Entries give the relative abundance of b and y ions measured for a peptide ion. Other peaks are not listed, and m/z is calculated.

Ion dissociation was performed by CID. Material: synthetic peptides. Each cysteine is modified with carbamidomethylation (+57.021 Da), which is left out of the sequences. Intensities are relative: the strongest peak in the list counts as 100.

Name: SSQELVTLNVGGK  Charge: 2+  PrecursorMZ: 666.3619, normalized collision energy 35
261.1557 (17) (y3+)
303.1299 (2) (b3+)
360.2242 (13) (y4+)
432.1725 (12) (b4+)
474.2671 (61) (y5+)
545.2566 (37) (b5+)
579.3299 (19) (y11++)
587.3511 (35) (y6+)
644.3250 (66) (b6+)
688.3988 (100) (y7+)
745.3727 (19) (b7+)
787.4672 (75) (y8+)
858.4567 (24) (b8+)
900.5513 (25) (y9+)
972.4996 (8) (b9+)
1029.5939 (17) (y10+)
1071.5681 (29) (b10+)
1128.5895 (10) (b11+)
1157.6525 (2) (y11+)
1185.6110 (4) (b12+)

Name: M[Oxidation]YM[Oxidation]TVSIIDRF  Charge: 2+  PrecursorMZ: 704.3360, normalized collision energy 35
311.1060 (10) (b2+)
322.1874 (7) (y2+)
375.7109 (5) (y6++)
425.2451 (2) (y7++)
437.2143 (23) (y3+)
458.1414 (12) (b3+)
475.7689 (2) (y8++)
549.2866 (5) (y9++)
550.2984 (37) (y4+)
559.1891 (11) (b4+)
621.7965 (45) (b10++)
630.8183 (11) (y10++)
658.2575 (28) (b5+)
663.3824 (28) (y5+)
745.2896 (3) (b6+)
750.4145 (100) (y6+)
849.4828 (11) (y7+)
858.3736 (4) (b7+)
950.5306 (25) (y8+)
971.4576 (6) (b8+)
1086.4846 (3) (b9+)
1097.5659 (17) (y9+)
1242.5857 (2) (b10+)
1260.6293 (1) (y10+)

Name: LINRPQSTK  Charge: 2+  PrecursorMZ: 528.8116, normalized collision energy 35
227.1754 (13) (b2+)
341.2183 (16) (b3+)
358.7061 (13) (y6++)
415.7276 (100) (y7++)
455.7589 (1) (b8++)
463.2511 (2) (y4+)
472.2696 (12) (y8++)
497.3195 (5) (b4+)
716.4050 (80) (y6+)
830.4479 (41) (y7+)

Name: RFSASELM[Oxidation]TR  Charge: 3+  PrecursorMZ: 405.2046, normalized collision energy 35
175.1190 (7) (y1+)
212.1047 (3) (y3++)
231.6266 (1) (b4++)
268.6467 (41) (y4++)
275.1426 (9) (b5++)
276.1666 (46) (y2+)
333.1680 (16) (y5++)
339.6639 (54) (b6++)
376.6840 (41) (y6++)
391.2088 (3) (b3+)
396.2060 (100) (b7++)
423.2020 (95) (y3+)
455.7186 (3) (y8++)
462.2459 (52) (b4+)
469.7237 (32) (b8++)
520.2475 (8) (b9++)
536.2861 (63) (y4+)
549.2780 (24) (b5+)
665.3287 (10) (y5+)
678.3206 (59) (b6+)
752.3607 (2) (y6+)
791.4046 (4) (b7+)

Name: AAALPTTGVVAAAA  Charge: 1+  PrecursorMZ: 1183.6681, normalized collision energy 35
626.3508 (7) (b7+)
683.3723 (3) (b8+)
782.4407 (12) (b9+)
857.4727 (20) (y10+)
881.5091 (27) (b10+)
952.5462 (38) (b11+)
970.5568 (6) (y11+)
1023.5833 (70) (b12+)
1041.5939 (2) (y12+)
1094.6205 (100) (b13+)
1112.6310 (3) (y13+)

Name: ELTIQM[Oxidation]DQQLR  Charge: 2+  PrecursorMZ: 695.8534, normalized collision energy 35
243.1339 (2) (b2+)
288.2030 (14) (y2+)
344.1816 (6) (b3+)
416.2616 (18) (y3+)
457.2657 (4) (b4+)
467.7242 (27) (y7++)
524.2662 (23) (y8++)
544.3202 (14) (y4+)
574.7900 (65) (y9++)
585.3243 (4) (b5+)
631.3321 (3) (y10++)
659.3471 (30) (y5+)
732.3597 (3) (b6+)
806.3825 (54) (y6+)
847.3866 (5) (b7+)
934.4411 (100) (y7+)
975.4452 (5) (b8+)
1047.5251 (13) (y8+)
1103.5038 (4) (b9+)
1148.5729 (8) (y9+)
1216.5878 (7) (b10+)